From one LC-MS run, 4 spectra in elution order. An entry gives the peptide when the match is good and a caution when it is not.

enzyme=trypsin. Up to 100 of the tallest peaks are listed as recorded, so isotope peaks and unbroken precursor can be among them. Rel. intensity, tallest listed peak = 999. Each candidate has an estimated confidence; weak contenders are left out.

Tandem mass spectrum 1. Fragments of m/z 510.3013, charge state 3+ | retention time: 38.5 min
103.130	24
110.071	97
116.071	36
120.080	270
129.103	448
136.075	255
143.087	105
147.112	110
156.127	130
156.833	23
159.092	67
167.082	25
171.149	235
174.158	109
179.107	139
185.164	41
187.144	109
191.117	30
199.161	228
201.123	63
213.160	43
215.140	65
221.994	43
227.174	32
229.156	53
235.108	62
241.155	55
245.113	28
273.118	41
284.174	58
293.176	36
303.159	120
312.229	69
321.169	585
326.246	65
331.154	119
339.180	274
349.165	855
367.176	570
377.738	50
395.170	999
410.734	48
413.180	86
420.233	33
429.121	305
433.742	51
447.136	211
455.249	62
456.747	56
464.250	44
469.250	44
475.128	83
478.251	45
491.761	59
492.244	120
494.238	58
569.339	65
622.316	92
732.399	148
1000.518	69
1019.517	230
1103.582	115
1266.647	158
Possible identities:
#1 VVLLSGQVYTALHK isolated at M+1, 0.70
#2 another sequence or form, 0.30
Fragment ions: imm(H) at 110.071 | y1-H2O at 129.103 | imm(Y) at 136.075 | y1 at 147.112 | a2 at 171.149 | y2 at 284.174 | b3 at 312.229 | y5 at 569.339 | y6 at 732.399 | y10 at 1103.582

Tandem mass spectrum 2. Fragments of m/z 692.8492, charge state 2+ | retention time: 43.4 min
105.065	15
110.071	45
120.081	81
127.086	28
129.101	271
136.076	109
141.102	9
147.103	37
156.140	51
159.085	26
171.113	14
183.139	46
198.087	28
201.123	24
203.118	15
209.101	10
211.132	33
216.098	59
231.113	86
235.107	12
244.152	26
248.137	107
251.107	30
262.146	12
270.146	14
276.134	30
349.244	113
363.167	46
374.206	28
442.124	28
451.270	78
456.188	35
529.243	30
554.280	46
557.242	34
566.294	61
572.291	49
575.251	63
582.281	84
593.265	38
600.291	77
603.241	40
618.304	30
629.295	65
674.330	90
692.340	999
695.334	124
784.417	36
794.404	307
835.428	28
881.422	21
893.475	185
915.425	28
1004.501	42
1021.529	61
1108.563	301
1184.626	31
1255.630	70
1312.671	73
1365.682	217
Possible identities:
#1 QFSQVVEDLYR isolated at M+1, 0.99
Explained intensity: 36%
Cleavages seen: 8 of 10
Fragment ions: imm(F) at 120.081 | imm(Y) at 136.076 | internal SQ-H2O at 198.087 | internal SQ at 216.098 | internal FS at 235.107 | a2 at 248.137 | b2 at 276.134 | b3 at 363.167 | y3 at 451.270 | y4 at 566.294 | y5 at 695.334 | y6 at 794.404 | y7 at 893.475 | b8-H2O at 915.425 | y8-NH3 at 1004.501 | y8 at 1021.529 | y9 at 1108.563 | y10 at 1255.630

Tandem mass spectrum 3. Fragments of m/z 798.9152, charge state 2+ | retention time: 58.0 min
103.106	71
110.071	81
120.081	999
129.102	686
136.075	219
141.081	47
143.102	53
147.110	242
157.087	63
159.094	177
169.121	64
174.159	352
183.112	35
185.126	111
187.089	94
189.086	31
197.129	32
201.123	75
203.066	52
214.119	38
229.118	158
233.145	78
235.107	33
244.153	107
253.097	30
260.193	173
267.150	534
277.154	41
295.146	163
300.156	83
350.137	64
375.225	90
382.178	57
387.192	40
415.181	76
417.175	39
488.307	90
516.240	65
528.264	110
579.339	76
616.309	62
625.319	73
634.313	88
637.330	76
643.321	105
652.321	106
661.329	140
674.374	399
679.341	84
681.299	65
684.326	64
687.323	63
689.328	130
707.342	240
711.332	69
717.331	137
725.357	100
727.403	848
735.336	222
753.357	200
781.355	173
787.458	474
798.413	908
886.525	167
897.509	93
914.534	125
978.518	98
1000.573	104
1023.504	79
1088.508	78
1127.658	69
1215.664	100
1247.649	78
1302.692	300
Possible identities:
#1 FFSTNNVIGEIDIK, 0.99
Explained intensity: 37%
Cleavages seen: 8 of 13
Specificity: one end was not made by the enzyme
Fragment ions: imm(F) at 120.081 | y1-H2O at 129.102 | a2 at 267.150 | b2 at 295.146 | internal IGE at 300.156 | y3 at 375.225 | b3 at 382.178 | internal GEID at 415.181 | internal STNN at 417.175 | y4 at 488.307 | y6 at 674.374 | y7 at 787.458 | y8 at 886.525 | y9 at 1000.573 | y11 at 1215.664 | y12 at 1302.692

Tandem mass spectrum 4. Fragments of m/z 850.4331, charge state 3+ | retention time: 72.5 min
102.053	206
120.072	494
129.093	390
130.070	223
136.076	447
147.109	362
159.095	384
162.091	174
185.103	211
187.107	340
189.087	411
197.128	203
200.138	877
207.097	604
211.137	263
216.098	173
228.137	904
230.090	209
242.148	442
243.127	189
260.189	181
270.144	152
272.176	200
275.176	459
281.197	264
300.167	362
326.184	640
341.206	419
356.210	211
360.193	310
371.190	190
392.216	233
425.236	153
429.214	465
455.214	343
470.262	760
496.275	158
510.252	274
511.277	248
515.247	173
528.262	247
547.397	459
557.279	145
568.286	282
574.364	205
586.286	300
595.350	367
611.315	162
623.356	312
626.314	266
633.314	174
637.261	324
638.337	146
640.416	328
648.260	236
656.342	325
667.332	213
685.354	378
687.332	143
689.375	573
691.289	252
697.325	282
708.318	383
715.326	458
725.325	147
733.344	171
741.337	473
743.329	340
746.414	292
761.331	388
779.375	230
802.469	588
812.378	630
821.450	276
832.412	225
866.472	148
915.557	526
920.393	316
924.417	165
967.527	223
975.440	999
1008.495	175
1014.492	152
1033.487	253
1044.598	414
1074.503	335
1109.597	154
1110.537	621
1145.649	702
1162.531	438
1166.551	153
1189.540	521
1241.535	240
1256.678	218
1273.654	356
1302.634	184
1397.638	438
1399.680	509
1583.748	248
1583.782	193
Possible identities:
#1 QLSSEYPDIELQ(deam)TELLDNTVLK, 0.60
#2 QLSSEYPDIELQTELLDNTVLK isolated at M+1, 0.25
The extra dalton could be deamidation or an isotope peak.
Fragment ions, taking the likeliest candidate: imm(Y) at 136.076 | b2 at 242.148 | y5 at 574.364 | y6 at 689.375 | b6-NH3 at 691.289 | b6 at 708.318 | y7 at 802.469 | y8 at 915.557 | b8 at 920.393 | b9 at 1033.487 | y9 at 1044.598 | y10 at 1145.649 | b10 at 1162.531 | y11-H2O at 1256.678